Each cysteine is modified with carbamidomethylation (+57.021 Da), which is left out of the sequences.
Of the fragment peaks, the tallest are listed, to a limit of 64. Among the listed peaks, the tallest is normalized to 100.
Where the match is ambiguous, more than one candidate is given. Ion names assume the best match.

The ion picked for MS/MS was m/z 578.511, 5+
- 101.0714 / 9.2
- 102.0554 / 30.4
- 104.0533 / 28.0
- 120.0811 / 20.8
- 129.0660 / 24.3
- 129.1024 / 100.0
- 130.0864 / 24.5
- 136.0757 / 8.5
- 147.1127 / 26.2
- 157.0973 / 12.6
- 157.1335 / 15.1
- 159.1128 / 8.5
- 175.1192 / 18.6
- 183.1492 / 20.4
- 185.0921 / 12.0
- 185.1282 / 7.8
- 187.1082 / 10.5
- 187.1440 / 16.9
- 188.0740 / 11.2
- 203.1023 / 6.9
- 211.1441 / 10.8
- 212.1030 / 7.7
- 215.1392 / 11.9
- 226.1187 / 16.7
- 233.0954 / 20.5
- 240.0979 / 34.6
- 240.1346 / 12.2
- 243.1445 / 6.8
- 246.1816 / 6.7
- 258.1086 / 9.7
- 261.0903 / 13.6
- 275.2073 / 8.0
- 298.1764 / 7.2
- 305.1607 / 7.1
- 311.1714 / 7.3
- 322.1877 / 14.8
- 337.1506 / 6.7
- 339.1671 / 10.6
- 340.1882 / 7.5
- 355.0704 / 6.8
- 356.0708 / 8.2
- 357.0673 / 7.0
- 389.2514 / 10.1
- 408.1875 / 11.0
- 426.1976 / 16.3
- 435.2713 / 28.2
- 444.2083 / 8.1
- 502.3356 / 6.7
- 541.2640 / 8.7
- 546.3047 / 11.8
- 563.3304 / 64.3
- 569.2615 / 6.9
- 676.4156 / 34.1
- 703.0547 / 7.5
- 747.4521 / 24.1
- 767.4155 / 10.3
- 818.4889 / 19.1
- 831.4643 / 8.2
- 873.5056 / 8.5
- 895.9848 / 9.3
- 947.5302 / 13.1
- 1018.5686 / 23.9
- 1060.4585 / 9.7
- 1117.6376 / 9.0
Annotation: y1 147.1127 | y2 275.2073 | y3 389.2514 | y4 502.3356 | y7 873.5056 | y12^2+ 767.4155 | y13^2+ 831.4643 | y14^2+ 895.9848 | b2 258.1086 | b4 444.2083 | b5 541.2640 | y1-18 129.1024 | y1-17 130.0864 | b2-18 240.0979 | b3-18 339.1671 | b4-18 426.1976 | a1 102.0554 | internal SPL 298.1764 | internal PLE 340.1882 | imm Q 101.0714 | imm F 120.0811
Top hit: EQVSPLETTLEKFQQEKEELINKK
Certainty: 0.90
Other candidates: none close
Mods: none
Theoretical neutral mass: 2887.5179 Da
Share of listed intensity explained: 37%
Bond coverage: 11 of 23
Protein: DNA repair protein RAD50 (RAD50, Q92878)
Order not shown by the fragments: E1-Q2, V3-S4, L6-L10, F13-K17, E18-L20

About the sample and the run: Origin (species): Homo sapiens. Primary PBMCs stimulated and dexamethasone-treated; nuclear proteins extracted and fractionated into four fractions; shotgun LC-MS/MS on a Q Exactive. Sample details: material: peripheral blood mononuclear cells; treatment: inflammatory stimulation plus dexamethasone; extract: nuclear proteins; method: Q Exactive LC-MS/MS. Peptides were produced with trypsin as the protease. Fragmentation mode: HCD.